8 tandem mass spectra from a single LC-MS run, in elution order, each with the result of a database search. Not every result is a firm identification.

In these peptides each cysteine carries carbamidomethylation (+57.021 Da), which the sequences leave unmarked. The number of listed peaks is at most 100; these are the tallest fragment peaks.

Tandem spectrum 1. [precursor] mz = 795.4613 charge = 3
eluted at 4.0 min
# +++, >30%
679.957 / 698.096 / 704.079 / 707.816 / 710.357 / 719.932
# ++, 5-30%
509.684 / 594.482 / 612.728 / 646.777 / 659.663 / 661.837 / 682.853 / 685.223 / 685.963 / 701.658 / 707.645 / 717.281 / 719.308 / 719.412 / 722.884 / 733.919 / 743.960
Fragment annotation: nothing assigned
Candidate: unidentified

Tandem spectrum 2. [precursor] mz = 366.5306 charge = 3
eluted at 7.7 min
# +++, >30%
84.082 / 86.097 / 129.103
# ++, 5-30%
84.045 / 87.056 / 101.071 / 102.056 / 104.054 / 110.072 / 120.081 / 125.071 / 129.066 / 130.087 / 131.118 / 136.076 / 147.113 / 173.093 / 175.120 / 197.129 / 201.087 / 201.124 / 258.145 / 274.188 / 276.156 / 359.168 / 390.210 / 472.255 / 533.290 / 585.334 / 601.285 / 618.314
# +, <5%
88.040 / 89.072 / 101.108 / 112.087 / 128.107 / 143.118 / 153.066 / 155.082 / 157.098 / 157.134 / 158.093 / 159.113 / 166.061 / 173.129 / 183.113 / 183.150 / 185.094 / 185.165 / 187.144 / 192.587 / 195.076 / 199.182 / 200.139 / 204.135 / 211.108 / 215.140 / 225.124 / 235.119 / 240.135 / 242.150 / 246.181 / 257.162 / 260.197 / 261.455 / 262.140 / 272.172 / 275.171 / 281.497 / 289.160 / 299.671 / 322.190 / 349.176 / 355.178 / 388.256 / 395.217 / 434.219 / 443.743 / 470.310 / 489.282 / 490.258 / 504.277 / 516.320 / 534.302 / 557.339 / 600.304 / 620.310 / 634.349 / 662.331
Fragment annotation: imm(Q-NH3) 84.045, imm(K-NH3) 84.082, imm(L/I) 86.097, a(1) 87.056, imm(Q) 101.071, imm(K) 101.108, imm(H) 110.072, y(1)-H2O 129.103, y(1)-NH3 130.087, imm(Y) 136.076, y(1) 147.113, b(2)-NH3 195.076, y(2)-H2O 257.162, y(2)-NH3 258.145, y(2) 275.171, y(3) 388.256, y(6)^2+ 395.217, y(7)^2+ 443.743
Candidate: NPPHTYIQK
Chance of being right: 80%
Other contenders: none in contention

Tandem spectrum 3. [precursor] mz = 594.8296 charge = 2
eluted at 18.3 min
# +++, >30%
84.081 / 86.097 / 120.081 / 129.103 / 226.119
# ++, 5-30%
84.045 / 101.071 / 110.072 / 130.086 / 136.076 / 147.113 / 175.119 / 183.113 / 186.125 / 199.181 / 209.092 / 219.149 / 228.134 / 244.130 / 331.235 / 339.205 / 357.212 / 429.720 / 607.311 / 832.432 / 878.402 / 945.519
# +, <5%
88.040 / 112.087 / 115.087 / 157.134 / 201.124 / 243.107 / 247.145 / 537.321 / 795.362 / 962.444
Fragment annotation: imm(E-H2O) 84.045, imm(K-NH3) 84.081, imm(L/I) 86.097, a(1) 88.040, y(1)-H2O 129.103, y(1)-NH3 130.086, y(1) 147.113, b(2)-H2O 226.119, internal-GVA 228.134, b(2) 244.130, y(3) 331.235, b(3)-H2O 339.205, b(3) 357.212, b(8)^2+ 429.720, y(10)^2+ 537.321, y(8) 832.432, y(9) 945.519
Candidate: DKLDETGVALK
Chance of being right: 85%
Other contenders: none in contention

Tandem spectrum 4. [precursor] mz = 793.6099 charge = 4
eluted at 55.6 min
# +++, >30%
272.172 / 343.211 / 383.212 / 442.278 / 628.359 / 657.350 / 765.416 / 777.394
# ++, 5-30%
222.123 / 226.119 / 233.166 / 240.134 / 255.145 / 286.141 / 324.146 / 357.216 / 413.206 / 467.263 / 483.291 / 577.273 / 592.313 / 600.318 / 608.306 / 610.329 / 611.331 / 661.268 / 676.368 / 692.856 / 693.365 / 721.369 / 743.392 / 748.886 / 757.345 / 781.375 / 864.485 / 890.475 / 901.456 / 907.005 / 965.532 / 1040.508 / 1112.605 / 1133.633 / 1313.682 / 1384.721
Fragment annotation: nothing assigned
Candidate: no confident match

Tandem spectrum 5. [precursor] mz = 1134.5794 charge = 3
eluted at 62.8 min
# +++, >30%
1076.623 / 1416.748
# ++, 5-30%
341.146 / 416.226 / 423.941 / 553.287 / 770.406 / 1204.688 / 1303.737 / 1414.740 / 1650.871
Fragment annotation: internal-PDQ 341.146, y(4) 416.226, y(5) 553.287, b(8) 770.406, y(10) 1076.623, y(11) 1204.688, y(13) 1416.748, y(15) 1650.871
Candidate: KEEVGGAVYVFMNQAGASFPDQPSLLLHGPSR
Chance of being right: 60%
Other contenders: none in contention

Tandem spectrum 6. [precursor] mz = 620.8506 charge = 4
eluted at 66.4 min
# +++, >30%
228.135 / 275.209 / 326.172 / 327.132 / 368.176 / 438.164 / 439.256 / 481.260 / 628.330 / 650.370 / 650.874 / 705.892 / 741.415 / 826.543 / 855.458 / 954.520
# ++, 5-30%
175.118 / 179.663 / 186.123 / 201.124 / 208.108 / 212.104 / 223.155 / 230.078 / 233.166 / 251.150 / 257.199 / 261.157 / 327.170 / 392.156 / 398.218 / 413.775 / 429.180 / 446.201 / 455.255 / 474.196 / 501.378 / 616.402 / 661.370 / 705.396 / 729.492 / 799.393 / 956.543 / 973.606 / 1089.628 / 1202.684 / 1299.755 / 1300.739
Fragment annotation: internal-PN 212.104, internal-HI-CO 223.155, internal-LN 228.135, internal-ND 230.078, internal-HI 251.150, y(2)-H2O 257.199, y(2) 275.209, internal-PLD 326.172, internal-PND 327.132, b(3) 368.176, internal-HIF 398.218, y(7)^2+ 413.775, internal-PLDL 439.256, b(4) 481.260, y(4) 501.378, y(5) 616.402, b(5) 628.330, y(11)^2+ 650.370, y(11)^2+ isotope 650.874, y(12)-H2O^2+ 705.396, y(12)-NH3^2+ 705.892, y(6) 729.492, b(6) 741.415, y(7) 826.543, b(7) 855.458, b(8) 954.520, y(8) 973.606, y(10) 1202.684
Candidate: MVHIFLNVVQPNDFPLDLIKK
Chance of being right: 99%
Other contenders: none in contention

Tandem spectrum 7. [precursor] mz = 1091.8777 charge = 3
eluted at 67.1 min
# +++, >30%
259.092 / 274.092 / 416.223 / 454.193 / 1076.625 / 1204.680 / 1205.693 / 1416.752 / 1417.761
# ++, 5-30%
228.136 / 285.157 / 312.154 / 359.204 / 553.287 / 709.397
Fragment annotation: internal-GAV 228.136, b(2) 259.092, internal-VGGA 285.157, y(3) 359.204, y(4) 416.223, b(5)-H2O 454.193, y(5) 553.287, y(10) 1076.625, y(11) 1204.680, y(13) 1416.752, y(13) isotope 1417.761
Candidate: EEVGGAVYVFMNQAGASFPDQPSLLLHGPSR
Chance of being right: 60%
Other contenders: none in contention

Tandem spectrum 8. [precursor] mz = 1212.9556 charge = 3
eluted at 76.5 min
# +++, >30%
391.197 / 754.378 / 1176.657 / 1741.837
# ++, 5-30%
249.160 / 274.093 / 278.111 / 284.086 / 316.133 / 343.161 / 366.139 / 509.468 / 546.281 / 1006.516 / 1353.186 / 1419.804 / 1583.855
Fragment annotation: a(2) 249.160, internal-PM[Oxidation]A 316.133, internal-NLD 343.161, b(3) 391.197, y(4) 546.281, y(6) 754.378, y(10) 1176.657, y(13) 1419.804
Candidate: LYNLDVFQYELNNPM[Oxidation]ALYGSVPVLLAHSFHR
Chance of being right: 60%
Other contenders: none in contention

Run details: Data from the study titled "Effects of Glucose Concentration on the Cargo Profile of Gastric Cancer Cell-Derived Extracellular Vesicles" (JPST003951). In terms of species, the sample is from Mus musculus. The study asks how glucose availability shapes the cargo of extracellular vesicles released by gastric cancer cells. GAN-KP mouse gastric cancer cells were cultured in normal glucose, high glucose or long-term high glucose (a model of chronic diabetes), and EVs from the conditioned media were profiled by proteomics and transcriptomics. Recorded for this sample: strain: GAN-KP gastric cancer cells; material: extracellular vesicles from conditioned medium. Proteins were subjected to digestion with trypsin. Instrument used: Q Exactive.